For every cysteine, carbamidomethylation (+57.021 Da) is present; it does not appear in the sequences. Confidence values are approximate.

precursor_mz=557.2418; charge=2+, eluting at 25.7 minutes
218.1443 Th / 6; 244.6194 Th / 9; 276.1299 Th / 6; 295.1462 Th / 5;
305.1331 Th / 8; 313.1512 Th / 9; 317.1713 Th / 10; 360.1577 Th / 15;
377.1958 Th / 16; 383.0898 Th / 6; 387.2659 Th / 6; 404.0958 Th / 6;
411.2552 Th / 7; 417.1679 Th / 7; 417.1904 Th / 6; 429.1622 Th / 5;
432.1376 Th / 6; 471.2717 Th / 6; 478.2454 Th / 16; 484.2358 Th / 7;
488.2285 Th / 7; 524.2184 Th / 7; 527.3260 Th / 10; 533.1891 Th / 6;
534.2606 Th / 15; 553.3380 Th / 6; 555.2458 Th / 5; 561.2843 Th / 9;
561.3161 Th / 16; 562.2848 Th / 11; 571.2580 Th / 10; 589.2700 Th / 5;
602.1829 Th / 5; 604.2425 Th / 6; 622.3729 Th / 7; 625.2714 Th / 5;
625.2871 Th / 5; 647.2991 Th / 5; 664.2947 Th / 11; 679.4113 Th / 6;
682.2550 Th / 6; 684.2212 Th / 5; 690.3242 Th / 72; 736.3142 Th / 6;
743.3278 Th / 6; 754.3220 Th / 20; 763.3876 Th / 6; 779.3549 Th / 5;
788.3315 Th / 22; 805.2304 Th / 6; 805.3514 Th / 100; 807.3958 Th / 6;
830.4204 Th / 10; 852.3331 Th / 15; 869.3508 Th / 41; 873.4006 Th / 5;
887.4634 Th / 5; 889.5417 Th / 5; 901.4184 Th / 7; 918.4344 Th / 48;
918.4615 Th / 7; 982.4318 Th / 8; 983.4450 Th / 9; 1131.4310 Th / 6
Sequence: MLDEM[Oxidation]TMAR (confidence 0.99)
Modified residues: oxidation on M5 | Chemical formula: C43H76N12O16S3 | Precursor mass error: +2.3 ppm | Backbone bonds with an ion: 6 of 8 | Observed mass: 1112.469 Da | Order not shown by the fragments: M7-R9
Annotated peaks:
ion	m/z
b3	360.16
y3	377.20
y4	478.25
y5-CH4SO	561.28
y5	625.29
y6-CH4SO	690.32
y6-H2O	736.31
y6	754.32
y7-CH4SO	805.35
y7-NH3	852.33
y7	869.35
y8-CH4SO	918.43
y8	982.43

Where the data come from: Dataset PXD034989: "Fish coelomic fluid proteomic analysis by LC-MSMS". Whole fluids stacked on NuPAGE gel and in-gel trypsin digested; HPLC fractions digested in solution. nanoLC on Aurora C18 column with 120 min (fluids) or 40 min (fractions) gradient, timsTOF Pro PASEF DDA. Proteins were cut into peptides with trypsin. Acquisition was done on timsTOF Pro.